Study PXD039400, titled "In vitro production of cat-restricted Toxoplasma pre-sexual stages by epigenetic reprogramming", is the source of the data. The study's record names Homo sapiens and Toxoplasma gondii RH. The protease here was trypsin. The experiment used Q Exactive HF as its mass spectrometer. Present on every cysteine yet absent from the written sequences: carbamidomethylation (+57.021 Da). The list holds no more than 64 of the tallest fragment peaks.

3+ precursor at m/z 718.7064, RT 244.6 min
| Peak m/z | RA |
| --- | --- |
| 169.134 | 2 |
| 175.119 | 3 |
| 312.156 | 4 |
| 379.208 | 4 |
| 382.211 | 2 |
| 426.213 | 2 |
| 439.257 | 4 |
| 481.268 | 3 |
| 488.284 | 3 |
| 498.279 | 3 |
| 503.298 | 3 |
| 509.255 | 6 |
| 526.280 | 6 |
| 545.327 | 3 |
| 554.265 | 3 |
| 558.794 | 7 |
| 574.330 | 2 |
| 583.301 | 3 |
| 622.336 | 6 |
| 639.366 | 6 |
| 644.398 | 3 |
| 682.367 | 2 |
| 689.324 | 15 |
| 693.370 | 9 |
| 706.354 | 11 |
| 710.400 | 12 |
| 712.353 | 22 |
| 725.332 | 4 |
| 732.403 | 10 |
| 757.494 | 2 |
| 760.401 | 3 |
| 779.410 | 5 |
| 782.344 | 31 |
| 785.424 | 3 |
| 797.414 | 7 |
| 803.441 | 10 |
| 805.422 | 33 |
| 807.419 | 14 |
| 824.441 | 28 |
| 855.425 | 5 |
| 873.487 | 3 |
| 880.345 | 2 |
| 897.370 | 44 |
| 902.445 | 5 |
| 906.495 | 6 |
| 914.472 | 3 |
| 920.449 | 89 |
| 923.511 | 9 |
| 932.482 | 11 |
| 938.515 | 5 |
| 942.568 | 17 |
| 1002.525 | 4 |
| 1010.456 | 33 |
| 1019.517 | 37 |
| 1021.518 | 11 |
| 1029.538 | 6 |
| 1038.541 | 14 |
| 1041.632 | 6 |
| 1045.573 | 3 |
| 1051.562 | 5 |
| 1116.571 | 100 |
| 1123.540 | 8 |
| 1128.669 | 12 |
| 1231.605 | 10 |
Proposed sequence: QIHFLANVDPVDVW[Dioxidation]LAER (confidence 90%)
PTMs: dioxidation on W14; Precursor mass error: +3.2 ppm; Matched intensity: 59%; Cleavages seen: 13 of 17
Annotated peaks:
175.119  y1
488.284  y4
706.354  y5
805.422  y6
920.449  y7
1019.517  y8
1116.571  y9
558.794  y9++
1231.605  y10
379.208  b3
526.280  b4
639.366  b5
710.400  b6
824.441  b7
923.511  b8
1038.541  b9
689.324  y5-NH3
902.445  y7-H2O
509.255  b4-NH3
622.336  b5-NH3
693.370  b6-NH3
807.419  b7-NH3
1021.518  b9-NH3
312.156  internal-VDP